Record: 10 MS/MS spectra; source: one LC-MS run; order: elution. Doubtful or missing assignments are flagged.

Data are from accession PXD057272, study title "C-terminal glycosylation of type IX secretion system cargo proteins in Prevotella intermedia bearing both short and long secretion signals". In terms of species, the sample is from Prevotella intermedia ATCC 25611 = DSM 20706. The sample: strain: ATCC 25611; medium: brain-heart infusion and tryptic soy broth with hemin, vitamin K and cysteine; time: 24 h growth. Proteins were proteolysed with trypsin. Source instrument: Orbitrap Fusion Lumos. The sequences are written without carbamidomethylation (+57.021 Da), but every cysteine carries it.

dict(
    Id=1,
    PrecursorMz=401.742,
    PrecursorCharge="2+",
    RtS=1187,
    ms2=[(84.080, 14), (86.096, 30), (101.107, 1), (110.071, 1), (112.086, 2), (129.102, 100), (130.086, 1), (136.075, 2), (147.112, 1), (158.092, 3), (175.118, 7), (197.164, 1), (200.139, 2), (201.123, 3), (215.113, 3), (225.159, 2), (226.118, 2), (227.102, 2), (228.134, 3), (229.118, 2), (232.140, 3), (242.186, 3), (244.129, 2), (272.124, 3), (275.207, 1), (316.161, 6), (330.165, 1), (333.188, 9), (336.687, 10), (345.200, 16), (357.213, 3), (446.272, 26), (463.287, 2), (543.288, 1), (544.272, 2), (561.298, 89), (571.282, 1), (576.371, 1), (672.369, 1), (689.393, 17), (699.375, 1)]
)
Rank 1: IKDITGR
Estimated confidence: 95%
Bond coverage: 6 of 6
Interpreted peaks:
m/z 175.118: y1+
m/z 232.140: y2+
m/z 333.188: y3+
m/z 446.272: y4+
m/z 561.298: y5+
m/z 689.393: y6+
m/z 345.200: y6++
m/z 242.186: b2+
m/z 357.213: b3+
m/z 158.092: y1-NH3+
m/z 215.113: y2-NH3+
m/z 316.161: y3-NH3+
m/z 543.288: y5-H2O+
m/z 544.272: y5-NH3+
m/z 672.369: y6-NH3+
m/z 336.687: y6-NH3++
m/z 225.159: b2-NH3+
m/z 201.123: int(DI-CO)
m/z 229.118: int(DI)
m/z 244.129: int(KD)
m/z 330.165: int(DIT)
m/z 84.080: immonium K-NH3
m/z 86.096: immonium L/I
m/z 101.107: immonium K
m/z 112.086: immonium R-NH3

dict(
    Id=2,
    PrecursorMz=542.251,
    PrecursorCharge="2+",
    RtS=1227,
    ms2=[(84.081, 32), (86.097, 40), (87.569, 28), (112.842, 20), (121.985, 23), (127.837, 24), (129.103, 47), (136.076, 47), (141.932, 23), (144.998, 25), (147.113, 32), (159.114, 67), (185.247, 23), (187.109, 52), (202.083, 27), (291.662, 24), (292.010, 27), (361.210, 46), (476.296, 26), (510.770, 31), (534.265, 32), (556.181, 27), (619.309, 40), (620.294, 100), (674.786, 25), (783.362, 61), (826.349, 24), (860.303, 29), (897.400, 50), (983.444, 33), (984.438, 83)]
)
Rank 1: VSTTNM[+15.9949]ETGK
Estimated confidence: 45%
Interpreted peaks:
m/z 147.113: y1+
m/z 897.400: y8+
m/z 984.438: y9+
m/z 187.109: b2+
m/z 129.103: y1-H2O+
m/z 159.114: a2+
m/z 84.081: immonium K-NH3

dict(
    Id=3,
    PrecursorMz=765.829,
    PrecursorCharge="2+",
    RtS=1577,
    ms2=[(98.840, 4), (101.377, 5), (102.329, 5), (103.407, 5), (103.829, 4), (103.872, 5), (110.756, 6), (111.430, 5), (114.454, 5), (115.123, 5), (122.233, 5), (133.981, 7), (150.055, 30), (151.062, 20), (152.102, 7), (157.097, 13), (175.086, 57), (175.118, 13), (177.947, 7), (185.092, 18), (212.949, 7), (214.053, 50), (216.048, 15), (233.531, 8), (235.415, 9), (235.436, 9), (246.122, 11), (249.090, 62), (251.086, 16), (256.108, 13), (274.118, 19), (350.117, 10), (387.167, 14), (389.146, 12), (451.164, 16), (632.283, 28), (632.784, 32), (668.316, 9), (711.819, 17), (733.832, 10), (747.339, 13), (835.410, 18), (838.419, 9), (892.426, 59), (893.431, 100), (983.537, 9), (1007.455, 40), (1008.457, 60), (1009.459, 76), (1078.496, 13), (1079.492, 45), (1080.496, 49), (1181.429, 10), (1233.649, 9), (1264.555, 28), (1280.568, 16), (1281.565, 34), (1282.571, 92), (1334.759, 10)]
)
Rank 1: unidentified

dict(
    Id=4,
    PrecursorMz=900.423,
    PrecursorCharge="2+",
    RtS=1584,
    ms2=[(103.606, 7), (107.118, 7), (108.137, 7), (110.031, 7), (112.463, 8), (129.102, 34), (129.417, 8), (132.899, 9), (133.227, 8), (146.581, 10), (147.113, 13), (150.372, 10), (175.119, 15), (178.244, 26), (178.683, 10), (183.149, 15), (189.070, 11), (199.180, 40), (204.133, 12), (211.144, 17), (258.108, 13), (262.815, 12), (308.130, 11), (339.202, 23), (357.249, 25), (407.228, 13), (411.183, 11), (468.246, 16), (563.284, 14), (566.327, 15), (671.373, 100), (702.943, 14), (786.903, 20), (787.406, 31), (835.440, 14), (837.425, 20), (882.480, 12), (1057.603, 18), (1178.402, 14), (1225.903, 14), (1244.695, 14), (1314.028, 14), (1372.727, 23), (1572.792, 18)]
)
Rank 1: no peptide assigned

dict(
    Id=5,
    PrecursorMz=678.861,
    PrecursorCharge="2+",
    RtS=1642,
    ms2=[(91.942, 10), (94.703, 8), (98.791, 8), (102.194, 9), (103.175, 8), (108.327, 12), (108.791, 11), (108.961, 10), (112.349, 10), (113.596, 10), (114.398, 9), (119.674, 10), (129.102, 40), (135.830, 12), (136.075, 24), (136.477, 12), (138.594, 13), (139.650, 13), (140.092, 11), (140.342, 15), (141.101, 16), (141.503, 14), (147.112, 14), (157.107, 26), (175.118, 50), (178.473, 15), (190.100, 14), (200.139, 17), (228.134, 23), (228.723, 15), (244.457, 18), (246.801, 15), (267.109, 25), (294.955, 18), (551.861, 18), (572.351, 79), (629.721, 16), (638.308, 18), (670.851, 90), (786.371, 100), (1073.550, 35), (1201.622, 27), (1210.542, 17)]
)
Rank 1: no reliable match

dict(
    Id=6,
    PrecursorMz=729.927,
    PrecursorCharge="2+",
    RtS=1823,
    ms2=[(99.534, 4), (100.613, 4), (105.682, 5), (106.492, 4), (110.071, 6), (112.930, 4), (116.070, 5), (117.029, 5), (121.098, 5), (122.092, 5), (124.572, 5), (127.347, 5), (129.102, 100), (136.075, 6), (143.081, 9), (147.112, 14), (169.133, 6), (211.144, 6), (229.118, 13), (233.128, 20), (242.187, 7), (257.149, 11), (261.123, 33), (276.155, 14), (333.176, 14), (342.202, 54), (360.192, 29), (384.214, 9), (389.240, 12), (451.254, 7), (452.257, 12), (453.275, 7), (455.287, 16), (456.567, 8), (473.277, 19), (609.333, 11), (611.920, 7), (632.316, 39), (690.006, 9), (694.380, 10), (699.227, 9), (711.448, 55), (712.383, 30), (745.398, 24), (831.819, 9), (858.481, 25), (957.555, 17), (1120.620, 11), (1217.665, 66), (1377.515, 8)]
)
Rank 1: no confident match

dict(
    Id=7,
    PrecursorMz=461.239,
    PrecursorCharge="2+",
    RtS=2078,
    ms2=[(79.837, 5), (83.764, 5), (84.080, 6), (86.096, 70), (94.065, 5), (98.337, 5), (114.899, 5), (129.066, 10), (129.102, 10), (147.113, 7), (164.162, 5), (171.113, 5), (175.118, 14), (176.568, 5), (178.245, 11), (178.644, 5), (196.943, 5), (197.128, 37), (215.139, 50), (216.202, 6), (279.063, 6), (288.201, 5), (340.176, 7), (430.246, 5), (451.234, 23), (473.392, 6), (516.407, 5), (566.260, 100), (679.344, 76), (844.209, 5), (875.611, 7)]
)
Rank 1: unassigned

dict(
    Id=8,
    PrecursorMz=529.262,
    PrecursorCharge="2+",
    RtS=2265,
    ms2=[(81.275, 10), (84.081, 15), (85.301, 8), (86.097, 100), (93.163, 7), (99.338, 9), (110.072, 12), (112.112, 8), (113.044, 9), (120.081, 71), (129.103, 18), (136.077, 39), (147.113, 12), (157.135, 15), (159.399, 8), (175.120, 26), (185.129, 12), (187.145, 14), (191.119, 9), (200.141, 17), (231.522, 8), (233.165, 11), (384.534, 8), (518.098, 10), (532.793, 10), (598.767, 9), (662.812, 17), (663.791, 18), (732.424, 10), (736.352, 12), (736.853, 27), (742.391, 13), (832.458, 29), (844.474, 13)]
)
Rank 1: no reliable match

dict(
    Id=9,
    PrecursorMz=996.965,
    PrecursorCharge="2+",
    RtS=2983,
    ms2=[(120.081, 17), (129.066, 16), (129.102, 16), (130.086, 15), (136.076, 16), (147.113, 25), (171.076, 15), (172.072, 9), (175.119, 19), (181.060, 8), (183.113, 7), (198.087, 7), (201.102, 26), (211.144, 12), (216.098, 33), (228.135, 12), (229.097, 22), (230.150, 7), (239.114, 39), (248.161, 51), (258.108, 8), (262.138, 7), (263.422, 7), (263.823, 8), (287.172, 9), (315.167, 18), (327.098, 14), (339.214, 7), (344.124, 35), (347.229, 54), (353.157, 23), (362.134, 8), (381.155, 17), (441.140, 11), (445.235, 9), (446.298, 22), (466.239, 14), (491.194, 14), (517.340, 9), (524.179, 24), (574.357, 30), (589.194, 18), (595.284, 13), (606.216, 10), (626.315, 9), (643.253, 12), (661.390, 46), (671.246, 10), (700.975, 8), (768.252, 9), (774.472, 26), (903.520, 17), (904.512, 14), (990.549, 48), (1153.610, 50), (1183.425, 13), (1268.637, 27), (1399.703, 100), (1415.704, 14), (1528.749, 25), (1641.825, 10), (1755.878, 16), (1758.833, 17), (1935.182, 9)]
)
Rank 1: none found
A peptide near this m/z would explain some peaks: THNLEPYFESFINNLR, charge 2, m/z 997.49; its peaks: y1+ 175.119, b2+ 239.114, b3+ 353.157, b4+ 466.239, b5+ 595.284, y11+ 1399.703, y12+ 1528.749, y13+ 1641.825, y14+ 1755.878

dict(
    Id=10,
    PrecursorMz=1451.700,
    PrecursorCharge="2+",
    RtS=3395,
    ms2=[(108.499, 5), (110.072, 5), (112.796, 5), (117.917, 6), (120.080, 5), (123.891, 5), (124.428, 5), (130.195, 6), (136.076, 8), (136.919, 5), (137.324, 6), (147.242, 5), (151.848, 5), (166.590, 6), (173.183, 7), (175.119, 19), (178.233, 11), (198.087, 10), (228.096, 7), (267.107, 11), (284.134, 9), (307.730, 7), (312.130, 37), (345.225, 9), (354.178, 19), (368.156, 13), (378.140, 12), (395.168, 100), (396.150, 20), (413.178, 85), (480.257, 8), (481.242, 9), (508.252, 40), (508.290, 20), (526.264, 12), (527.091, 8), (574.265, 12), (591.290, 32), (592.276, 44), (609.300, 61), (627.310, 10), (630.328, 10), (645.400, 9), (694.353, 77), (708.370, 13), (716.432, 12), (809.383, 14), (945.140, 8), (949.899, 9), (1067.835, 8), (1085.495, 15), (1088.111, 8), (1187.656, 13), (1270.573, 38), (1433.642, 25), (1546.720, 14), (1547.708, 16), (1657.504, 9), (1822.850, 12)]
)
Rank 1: no reliable match